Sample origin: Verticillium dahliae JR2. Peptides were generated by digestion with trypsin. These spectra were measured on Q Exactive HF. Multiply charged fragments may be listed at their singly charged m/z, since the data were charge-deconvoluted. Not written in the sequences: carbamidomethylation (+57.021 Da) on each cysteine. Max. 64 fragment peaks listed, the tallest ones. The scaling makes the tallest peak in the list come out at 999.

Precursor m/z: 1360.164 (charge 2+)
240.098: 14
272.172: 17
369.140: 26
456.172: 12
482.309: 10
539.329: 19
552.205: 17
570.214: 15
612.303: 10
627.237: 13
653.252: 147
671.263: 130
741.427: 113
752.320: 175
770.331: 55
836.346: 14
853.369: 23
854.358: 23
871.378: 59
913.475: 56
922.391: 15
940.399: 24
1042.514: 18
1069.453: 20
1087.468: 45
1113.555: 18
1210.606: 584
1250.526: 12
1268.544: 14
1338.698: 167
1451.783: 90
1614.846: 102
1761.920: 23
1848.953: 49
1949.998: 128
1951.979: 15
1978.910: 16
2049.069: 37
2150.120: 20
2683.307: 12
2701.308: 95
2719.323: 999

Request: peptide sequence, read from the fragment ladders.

In neutral form, the 2+ precursor at m/z 1360.164 has a mass of 2718.313 Da.

Take water plus a proton (19.018) as the start and read the y series from the C-terminus:
y2 272.172: +253.154 = a gap consistent with P + R
y4 482.309: +210.137 = a gap consistent with L/I + P
y5 539.329: +57.020 = G
y7 741.427: +202.098 = tentatively T + T
y9 913.475: +172.048 = a gap consistent with D + G
y10 1042.514: +129.039 = E
y11 1113.555: +71.041 = A
y12 1210.606: +97.051 = P
y13 1338.698: +128.092 = K
y14 1451.783: +113.085 = L/I
y15 1614.846: +163.063 = Y
y16 1761.920: +147.074 = F
y17 1848.953: +87.033 = S
y18 1949.998: +101.045 = T
y19 2049.069: +99.071 = V
y20 2150.120: +101.051 = T
Subtracting the last y ion from MH+: 569.20 = residues not identified by this step

With a proton (1.007) as the starting point, the b ladder from the N-terminus reads:
b(n) 240.098: +239.091 = residues not identified by this step
b(n) 369.140: +129.042 = E
b(n) 456.172: +87.032 = S
b(n) 570.214: +114.042 = N
b(n) 671.263: +101.049 = T
b(n) 770.331: +99.068 = V
b(n) 871.378: +101.047 = T
b(n) 1268.544: +397.166 = residues not identified by this step
b(n) 1978.910: +710.366 = residues not identified by this step

What the steps support is [gap 239.091]ESNTVTSFYLKPAE[gap 172.048][gap 202.098]G[gap 210.137][gap 253.154]; they leave the rest open. Leu and Ile weigh the same, so both are written L.

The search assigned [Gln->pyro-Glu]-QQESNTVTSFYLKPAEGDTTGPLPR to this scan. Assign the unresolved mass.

- [Gln->pyro-Glu]-QQ: calculated 239.091, observed 239.091
- GD: calculated 172.048, observed 172.048
- TT: calculated 202.095, observed 202.098
- PL: calculated 210.137, observed 210.137
- PR: calculated 253.154, observed 253.154
Peptide mass: 2718.314 Da (calculated).

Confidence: confident, 99%
Peak identities:
ion	m/z
b2	240.098
y2	272.172
b3	369.140
b4	456.172
y4	482.309
y5	539.329
b5-H2O	552.205
b5	570.214
b6-H2O	653.252
b6	671.263
y7	741.427
b7-H2O	752.320
b7	770.331
b8-H2O	853.369
b8-NH3	854.358
b8	871.378
y9	913.475
b9-H2O	940.399
y10	1042.514
b10-H2O	1087.468
y11	1113.555
y12	1210.606
b11-H2O	1250.526
b11	1268.544
y13	1338.698
y14	1451.783
y15	1614.846
y16	1761.920
y17	1848.953
y18	1949.998
b18	1978.910
y19	2049.069
y20	2150.120
prec	2719.323